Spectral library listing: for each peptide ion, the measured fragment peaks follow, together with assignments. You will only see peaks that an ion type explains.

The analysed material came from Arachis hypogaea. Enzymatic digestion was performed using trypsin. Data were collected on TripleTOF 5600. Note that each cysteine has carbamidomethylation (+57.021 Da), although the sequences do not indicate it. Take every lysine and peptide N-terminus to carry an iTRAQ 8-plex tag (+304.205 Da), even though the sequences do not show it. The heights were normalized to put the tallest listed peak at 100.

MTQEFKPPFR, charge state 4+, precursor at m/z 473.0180
- x 402.2063; relInt 12; assignment y3-NH3
- x 408.2586; relInt 10; assignment a1
- x 419.2432; relInt 18; assignment y3
- x 436.2512; relInt 41; assignment b1
- x 499.2624; relInt 17; assignment y4-NH3
- x 516.2887; relInt 100; assignment y4
- x 519.2853; relInt 14; assignment b2-H2O
- x 537.3004; relInt 11; assignment b2
- x 1224.7146; relInt 16; assignment y7
Confidence: 0.99

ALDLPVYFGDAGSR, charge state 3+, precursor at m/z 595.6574
- x 136.0778; relInt 32; assignment Y immonium
- x 320.1243; relInt 11; assignment internal FGD
- x 376.2440; relInt 24; assignment b1
- x 390.2069; relInt 20; assignment y4
- x 489.3350; relInt 18; assignment b2
- x 562.2685; relInt 11; assignment y6
- x 604.3565; relInt 100; assignment b3
- x 709.3206; relInt 18; assignment y7
- x 717.4509; relInt 38; assignment b4
- x 913.5762; relInt 15; assignment b6
Confidence: 0.99

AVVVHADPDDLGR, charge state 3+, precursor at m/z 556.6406
- x 232.1374; relInt 4; assignment y2
- x 324.1284; relInt 11; assignment internal HAD
- x 328.1103; relInt 23; assignment internal DPD
- x 328.1952; relInt 4; assignment y3-NH3
- x 345.2214; relInt 46; assignment y3
- x 348.2497; relInt 6; assignment a1
- x 376.2455; relInt 85; assignment b1
- x 447.3228; relInt 14; assignment a2
- x 460.2546; relInt 25; assignment y4
- x 475.3156; relInt 74; assignment b2
- x 546.3912; relInt 11; assignment a3
- x 574.3876; relInt 63; assignment b3
- x 655.2978; relInt 4; assignment y6-NH3
- x 672.3387; relInt 100; assignment y6
- x 673.4603; relInt 32; assignment b4
- x 787.3658; relInt 11; assignment y7
- x 810.5067; relInt 7; assignment b5
- x 995.4545; relInt 11; assignment y9
- x 996.5726; relInt 7; assignment b7
- x 1667.9081; relInt 10; assignment prec
Confidence: 0.99